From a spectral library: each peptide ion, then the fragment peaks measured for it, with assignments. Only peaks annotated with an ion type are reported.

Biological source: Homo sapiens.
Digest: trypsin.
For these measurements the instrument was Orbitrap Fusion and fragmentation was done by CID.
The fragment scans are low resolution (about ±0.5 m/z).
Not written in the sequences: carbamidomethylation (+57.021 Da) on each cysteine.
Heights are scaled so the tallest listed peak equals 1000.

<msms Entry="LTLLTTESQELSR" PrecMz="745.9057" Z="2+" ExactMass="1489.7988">
<peak_mz>310.21 328.33 719.59 737.20 772.44 848.52 949.52 1050.50 1051.54 1163.66 1229.91</peak_mz>
<h>268 137 173 272 370 148 406 1000 728 385 345</h>
<annotation>"b3-H2O" "b3" "y6" "precursor-H2O++" "b7" "y7" "y8" "y9" "y9 iso1" "y10" "b11"</annotation>
</msms>
Confidence in the match: 99%

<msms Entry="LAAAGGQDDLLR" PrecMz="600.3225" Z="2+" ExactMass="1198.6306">
<peak_mz>175.06 185.09 256.21 299.20 327.17 384.17 408.77 498.29 508.41 591.72 631.32 759.40 799.48 816.52 873.44 874.50 944.50 1015.54 1086.62</peak_mz>
<h>52 414 221 81 135 178 178 71 426 715 86 62 84 745 1000 647 501 528 85</h>
<annotation>"y1" "b2" "b3" "a4" "b4" "b5" "y7++" "y4-H2O" "y10++" "precursor-H2O++" "y5" "y6" "b9 or y7-NH3" "y7" "y8" "y8 iso1" "y9" "y10" "y11"</annotation>
</msms>
Confidence in the match: 99%